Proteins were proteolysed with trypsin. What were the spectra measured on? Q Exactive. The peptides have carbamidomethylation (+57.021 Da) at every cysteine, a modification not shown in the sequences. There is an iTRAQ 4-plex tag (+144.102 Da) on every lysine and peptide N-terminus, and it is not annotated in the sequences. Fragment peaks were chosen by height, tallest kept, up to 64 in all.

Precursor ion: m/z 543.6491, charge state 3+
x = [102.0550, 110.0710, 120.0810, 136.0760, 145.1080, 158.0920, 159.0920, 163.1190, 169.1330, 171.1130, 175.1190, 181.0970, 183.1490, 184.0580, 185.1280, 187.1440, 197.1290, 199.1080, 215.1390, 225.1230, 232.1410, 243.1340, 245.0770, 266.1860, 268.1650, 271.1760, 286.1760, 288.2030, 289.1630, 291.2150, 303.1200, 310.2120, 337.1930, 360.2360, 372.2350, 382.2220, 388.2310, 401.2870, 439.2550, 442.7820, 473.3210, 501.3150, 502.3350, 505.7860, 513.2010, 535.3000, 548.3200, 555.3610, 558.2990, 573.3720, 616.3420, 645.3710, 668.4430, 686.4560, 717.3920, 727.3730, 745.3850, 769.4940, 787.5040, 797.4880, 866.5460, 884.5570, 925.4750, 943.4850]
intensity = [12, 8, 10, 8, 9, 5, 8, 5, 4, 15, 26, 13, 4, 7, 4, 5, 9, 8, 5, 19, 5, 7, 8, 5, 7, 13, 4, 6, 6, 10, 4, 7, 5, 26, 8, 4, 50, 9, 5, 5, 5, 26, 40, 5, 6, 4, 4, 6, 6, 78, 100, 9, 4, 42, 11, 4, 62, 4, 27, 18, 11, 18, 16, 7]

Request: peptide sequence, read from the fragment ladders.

Precursor neutral mass is 1627.925 Da (m/z 543.6491, charge state 3+).

y series, read from the C-terminus, beginning at water plus a proton (19.018):
y1 175.1190: +156.1012 = R
y2 288.2030: +113.0840 = L/I
y3 401.2870: +113.0840 = L/I
y4 502.3350: +101.0480 = T
y5 573.3720: +71.0370 = A
y6 686.4560: +113.0840 = L/I
y7 787.5040: +101.0480 = T
y8 884.5570: +97.0530 = P
Going from the last y ion to the whole peptide (MH+): 744.38 = an open gap

b series, N-terminal end first, starting from the mass of a proton (1.007):
b1 232.1410: +231.1337 = S with the terminal +144.10
b2 289.1630: +57.0220 = G
b3 388.2310: +99.0680 = V
b4 501.3150: +113.0840 = L/I
b5 616.3420: +115.0270 = D
b6 745.3850: +129.0430 = E
b8 943.4850: +198.1000 = a gap that fits P + T (order open)

The matching peptide is SGVLDEPTIATILR; 1627.927 Da is its calculated mass. Caveat: nothing in these steps tells L from I.

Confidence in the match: 99%
Identified fragments: 102.0550 (imm. E) | 145.1080 (whole tag) | 158.0920 (y1-NH3) | 171.1130 (internal PT-CO) | 175.1190 (y1) | 181.0970 (internal PT-H2O) | 185.1280 (internal IA) | 187.1440 (internal TI-CO) | 197.1290 (internal TI-H2O) | 199.1080 (internal PT) | 215.1390 (internal TI) | 232.1410 (b1) | 245.0770 (internal DE) | 268.1650 (internal TIA-H2O) | 271.1760 (y2-NH3) | 286.1760 (internal TIA) | 288.2030 (y2) | 289.1630 (b2) | 360.2360 (a3) | 388.2310 (b3) | 401.2870 (y3) | 442.7820 (y8++) | 473.3210 (a4) | 501.3150 (b4) | 502.3350 (y4) | 555.3610 (y5-H2O) | 573.3720 (y5) | 616.3420 (b5) | 668.4430 (y6-H2O) | 686.4560 (y6) | 717.3920 (a6) | 727.3730 (b6-H2O) | 745.3850 (b6) | 769.4940 (y7-H2O) | 787.5040 (y7) | 866.5460 (y8-H2O) | 884.5570 (y8) | 925.4750 (b8-H2O) | 943.4850 (b8)